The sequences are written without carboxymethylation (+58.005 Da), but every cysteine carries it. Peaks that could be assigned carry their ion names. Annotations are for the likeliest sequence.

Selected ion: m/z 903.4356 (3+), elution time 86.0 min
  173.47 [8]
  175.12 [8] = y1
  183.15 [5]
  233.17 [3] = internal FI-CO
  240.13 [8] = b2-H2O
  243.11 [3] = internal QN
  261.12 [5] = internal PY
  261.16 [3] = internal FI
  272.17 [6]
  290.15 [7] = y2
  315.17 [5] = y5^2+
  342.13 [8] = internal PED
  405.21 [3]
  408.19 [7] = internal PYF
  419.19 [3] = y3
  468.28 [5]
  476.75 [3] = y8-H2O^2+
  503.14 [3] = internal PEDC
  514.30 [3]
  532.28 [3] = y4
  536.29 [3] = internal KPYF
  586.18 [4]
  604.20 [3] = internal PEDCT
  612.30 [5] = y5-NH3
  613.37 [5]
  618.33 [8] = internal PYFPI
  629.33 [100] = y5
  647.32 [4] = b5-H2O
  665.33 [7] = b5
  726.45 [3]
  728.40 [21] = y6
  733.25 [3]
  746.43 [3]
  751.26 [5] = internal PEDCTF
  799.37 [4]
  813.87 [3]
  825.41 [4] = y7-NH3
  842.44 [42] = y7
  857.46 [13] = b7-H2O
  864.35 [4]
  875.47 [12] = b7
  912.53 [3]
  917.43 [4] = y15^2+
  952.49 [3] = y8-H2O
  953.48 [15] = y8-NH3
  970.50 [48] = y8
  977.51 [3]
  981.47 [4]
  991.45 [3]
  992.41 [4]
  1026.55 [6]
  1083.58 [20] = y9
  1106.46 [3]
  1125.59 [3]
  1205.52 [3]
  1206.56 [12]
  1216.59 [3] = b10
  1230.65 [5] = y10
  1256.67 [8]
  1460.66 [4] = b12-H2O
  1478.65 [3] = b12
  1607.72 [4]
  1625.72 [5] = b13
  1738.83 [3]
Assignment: EKPYFPIPEDCTFIQNVPLEDR [0.99]
PTMs: only the fixed ones | Formula: C123H182N28O39S | Mass error: +0.4 ppm | Matched intensity: 78% | Bond coverage: 13 of 21 | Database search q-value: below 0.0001 | Taxon: Mus musculus | Order taken from the database: E1-F5, P6-I7, P8-D10, C11-T12

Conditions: organism=Mus musculus. The protease here was trypsin. The data come from Orbitrap Fusion.